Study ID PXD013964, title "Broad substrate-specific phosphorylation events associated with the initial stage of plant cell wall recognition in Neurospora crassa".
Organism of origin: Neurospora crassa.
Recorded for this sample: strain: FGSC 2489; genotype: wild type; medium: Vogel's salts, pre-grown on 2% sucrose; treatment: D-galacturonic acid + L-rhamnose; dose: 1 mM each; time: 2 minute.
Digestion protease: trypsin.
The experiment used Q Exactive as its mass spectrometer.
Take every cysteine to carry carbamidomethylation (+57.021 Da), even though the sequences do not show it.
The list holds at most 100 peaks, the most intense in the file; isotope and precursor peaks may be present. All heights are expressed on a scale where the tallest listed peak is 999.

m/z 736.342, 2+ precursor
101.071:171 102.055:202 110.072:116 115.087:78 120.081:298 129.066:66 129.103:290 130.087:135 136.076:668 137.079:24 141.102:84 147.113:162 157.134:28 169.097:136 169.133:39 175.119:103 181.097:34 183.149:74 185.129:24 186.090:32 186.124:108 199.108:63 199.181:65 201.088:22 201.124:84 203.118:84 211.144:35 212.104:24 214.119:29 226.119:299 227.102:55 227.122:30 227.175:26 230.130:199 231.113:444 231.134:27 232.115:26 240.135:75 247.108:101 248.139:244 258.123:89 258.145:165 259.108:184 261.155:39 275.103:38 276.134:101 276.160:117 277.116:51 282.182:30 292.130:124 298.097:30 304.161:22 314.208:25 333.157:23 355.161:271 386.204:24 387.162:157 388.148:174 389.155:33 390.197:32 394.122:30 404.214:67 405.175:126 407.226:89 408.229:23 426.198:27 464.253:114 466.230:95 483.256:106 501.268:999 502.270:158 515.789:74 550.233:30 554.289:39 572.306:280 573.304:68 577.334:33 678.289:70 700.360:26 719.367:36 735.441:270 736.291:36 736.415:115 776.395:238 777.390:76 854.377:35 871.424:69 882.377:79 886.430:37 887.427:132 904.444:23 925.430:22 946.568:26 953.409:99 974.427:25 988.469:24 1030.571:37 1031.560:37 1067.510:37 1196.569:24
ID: QFEYQGFAPQEK [very strong, 99%]
Modifications: none
Molecular formula: C68H94N16O21
Calculated monoisotopic mass: 1470.6779 Da
Matched intensity: 66%
Bond coverage: 10 of 11
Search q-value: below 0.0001
Species: Neurospora crassa
Observed mass: 1470.669 Da
Fragment matches: 101.071 (a1), 102.055 (imm E), 120.081 (imm F), 129.103 (y1-H2O), 130.087 (y1-NH3), 136.076 (imm Y), 137.079 (imm Y 13C), 141.102 (AP-CO internal), 147.113 (y1), 169.097 (AP internal), 226.119 (PQ internal), 227.122 (PQ internal 13C), 248.139 (a2), 258.123 (b2-H2O), 258.145 (y2-H2O), 259.108 (b2-NH3), 276.134 (b2), 276.160 (y2), 277.116 (FE internal), 292.130 (YQ internal), 333.157 (QGF internal), 355.161 (PQE internal), 386.204 (y3-H2O), 387.162 (b3-H2O), 388.148 (b3-NH3), 389.155 (b3-NH3 13C), 404.214 (y3), 405.175 (b3), 426.198 (APQE internal), 483.256 (y4-H2O), 501.268 (y4), 502.270 (y4 13C), 550.233 (b4-H2O), 554.289 (y5-H2O), 572.306 (y5), 573.304 (y5 13C), 678.289 (b5-H2O), 719.367 (y6), 776.395 (y7), 882.377 (b7-H2O), 886.430 (y8-H2O), 887.427 (y8-NH3), 904.444 (y8), 953.409 (b8-H2O), 1067.510 (y9), 1196.569 (y10)